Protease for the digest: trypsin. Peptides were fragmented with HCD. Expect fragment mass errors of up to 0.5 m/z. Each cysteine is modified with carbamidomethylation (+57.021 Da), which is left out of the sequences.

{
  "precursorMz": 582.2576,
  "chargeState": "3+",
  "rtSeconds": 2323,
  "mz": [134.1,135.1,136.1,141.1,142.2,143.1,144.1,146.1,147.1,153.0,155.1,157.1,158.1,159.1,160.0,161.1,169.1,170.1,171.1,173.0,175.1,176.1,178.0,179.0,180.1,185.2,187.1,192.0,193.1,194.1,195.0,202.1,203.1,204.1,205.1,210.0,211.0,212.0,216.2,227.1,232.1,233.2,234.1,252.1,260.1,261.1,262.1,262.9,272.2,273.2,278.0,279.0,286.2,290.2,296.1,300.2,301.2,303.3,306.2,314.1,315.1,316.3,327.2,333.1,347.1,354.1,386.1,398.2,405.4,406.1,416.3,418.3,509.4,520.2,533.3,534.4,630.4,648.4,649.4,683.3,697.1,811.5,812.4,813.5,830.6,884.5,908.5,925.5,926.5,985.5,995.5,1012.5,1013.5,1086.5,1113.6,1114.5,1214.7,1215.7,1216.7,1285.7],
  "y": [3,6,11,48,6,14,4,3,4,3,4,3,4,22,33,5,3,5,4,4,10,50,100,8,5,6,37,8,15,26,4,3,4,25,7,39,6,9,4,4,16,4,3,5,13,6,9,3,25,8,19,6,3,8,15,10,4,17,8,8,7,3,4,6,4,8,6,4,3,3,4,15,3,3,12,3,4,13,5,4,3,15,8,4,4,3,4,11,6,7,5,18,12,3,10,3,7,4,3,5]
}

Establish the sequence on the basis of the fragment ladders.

Precursor neutral mass is 1743.751 Da (m/z 582.2576, charge state 3+).

y-ion series, C-terminus onward, starting at 19.018 (water plus a proton):
y2 303.3: +284.3 = a gap (could be F + H, or H + M(+15.99), or K/Q + R, in either order)
y3 418.3: +115.0 = D
y4 533.3: +115.0 = D
y5 648.4: +115.1 = D
y6 811.5: +163.1 = Y
y7 925.5: +114.0 = N
y8 1012.5: +87.0 = S
y9 1113.6: +101.1 = T
y10 1214.7: +101.1 = T
y11 1285.7: +71.0 = A
MH+ exceeds the last y ion by 459.1, corresponding to an unresolved gap

Partial sequence: {459.1}ATTSNYDDD{284.3}.

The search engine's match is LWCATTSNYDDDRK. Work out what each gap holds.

459.1 Da is LWC[Carbamidomethyl], whose residues add up to 459.194.
284.3 Da is RK, whose residues add up to 284.196.
Its calculated mass is 1743.752 Da, and the precursor gives 1743.751.

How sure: 98%
Peak labels:
  210.0 y3++
  272.2 a2
  159.1 W immonium
  1012.5 y8
  303.3 y2
  811.5 y6
  418.3 y3
  648.4 y5
  533.3 y4
  1013.5 y8 iso1
  925.5 y7
  136.1 Y immonium
  300.2 b2
  1113.6 y9
  812.4 y6 iso1
  1214.7 y10
  926.5 y7 iso1
  649.4 y5 iso1
  1285.7 y11
  1215.7 y10 iso1
  630.4 y5-H2O
  1114.5 y9 iso1
  534.4 y4 iso1